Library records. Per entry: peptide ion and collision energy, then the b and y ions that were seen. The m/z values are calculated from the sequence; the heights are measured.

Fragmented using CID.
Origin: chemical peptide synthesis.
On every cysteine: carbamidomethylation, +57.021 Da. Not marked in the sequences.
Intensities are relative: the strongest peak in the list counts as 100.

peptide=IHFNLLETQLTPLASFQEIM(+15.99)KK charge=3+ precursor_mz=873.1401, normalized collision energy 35
251.150	3	b2+
398.219	7	b3+
484.764	2	b8++
512.262	4	b4+
513.768	2	y8++
548.793	1	b9++
549.287	2	y9++
605.335	2	b10++
625.346	13	b5+
654.355	14	y11++
655.859	4	b11++
704.385	1	b12++
704.879	9	y12++
738.430	17	b6+
760.927	3	b13++
761.421	5	y13++
792.428	4	y6+
796.446	2	b14++
825.450	6	y14++
839.962	3	b15++
939.497	3	y7+
940.495	23	y16++
968.520	5	b8+
977.525	1	b17++
997.037	34	y17++
1042.047	2	b18++
1053.579	9	y18++
1096.579	5	b9+
1097.566	6	y9+
1098.589	4	b19++
1110.601	33	y19++
1184.135	100	y20++
1209.663	4	b10+
1210.650	3	y10+
1307.703	15	y11+
1310.710	6	b11+
1408.750	3	y12+
1520.847	1	b13+
1521.834	1	y13+

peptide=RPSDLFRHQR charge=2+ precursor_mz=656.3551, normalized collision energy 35
254.161	3	b2+
303.178	2	y2+
341.193	2	b3+
358.690	3	b6++
428.749	2	y6++
436.741	1	b7++
440.236	6	y3+
456.220	20	b4+
486.262	1	y7++
505.270	4	b8++
529.778	3	y8++
569.304	34	b5+
578.305	100	y9++
596.338	4	y4+
716.373	2	b6+
743.406	1	y5+
856.490	16	y6+
872.474	5	b7+
971.517	2	y7+
1009.533	2	b8+
1058.549	2	y8+
1137.591	3	b9+
1155.602	3	y9+

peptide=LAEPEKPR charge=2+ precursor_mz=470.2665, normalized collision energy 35
185.128	25	b2+
272.172	11	y2+
314.171	46	b3+
378.206	13	y6++
400.267	12	y3+
413.725	19	y7++
529.309	4	y4+
540.266	3	b5+
626.362	100	y5+
755.405	14	y6+
826.442	3	y7+